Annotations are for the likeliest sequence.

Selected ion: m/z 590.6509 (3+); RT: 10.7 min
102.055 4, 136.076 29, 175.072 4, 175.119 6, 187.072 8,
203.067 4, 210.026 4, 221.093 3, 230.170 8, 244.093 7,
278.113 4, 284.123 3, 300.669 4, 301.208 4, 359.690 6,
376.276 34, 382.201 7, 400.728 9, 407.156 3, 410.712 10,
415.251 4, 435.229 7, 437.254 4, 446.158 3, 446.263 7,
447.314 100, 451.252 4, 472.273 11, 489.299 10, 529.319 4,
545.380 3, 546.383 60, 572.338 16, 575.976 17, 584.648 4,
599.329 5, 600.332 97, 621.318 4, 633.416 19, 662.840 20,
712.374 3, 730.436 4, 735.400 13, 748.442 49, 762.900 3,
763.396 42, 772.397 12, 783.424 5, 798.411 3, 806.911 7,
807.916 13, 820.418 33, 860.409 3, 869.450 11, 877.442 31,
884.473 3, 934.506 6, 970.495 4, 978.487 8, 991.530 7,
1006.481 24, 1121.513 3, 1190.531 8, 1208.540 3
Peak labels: {"175.119": "y(1)", "230.170": "whole tag", "301.208": "b(1)", "400.728": "b(5)(2+)", "435.229": "y(9)(2+)", "451.252": "b(6)(2+)", "529.319": "b(3)", "584.648": "parent-H2O(3+)", "621.318": "y(12)(2+)", "662.840": "b(11)(2+)", "712.374": "b(12)(2+)", "762.900": "b(13)(2+)", "772.397": "y(8)", "783.424": "b(5)-NH3", "798.411": "b(14)(2+)", "869.450": "y(9)", "884.473": "b(6)-NH3", "970.495": "y(10)"}
Call: (tmt)-ALDRDTPPGGDVTAR
Chance of being right: 90%
Competing matches: none close
Modified residues: a TMT 6/10/11-plex tag on the N-terminus; Molecular formula: C71[13C]4H125N22[15N]O26; Backbone bonds with an ion: 9 of 14

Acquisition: The sample is from Chlamydomonas reinhardtii. Experimental condition: material: extracellular vesicles from culture medium. The digest was prepared with trypsin. Acquisition details: instrument Orbitrap Fusion, fragmentation HCD.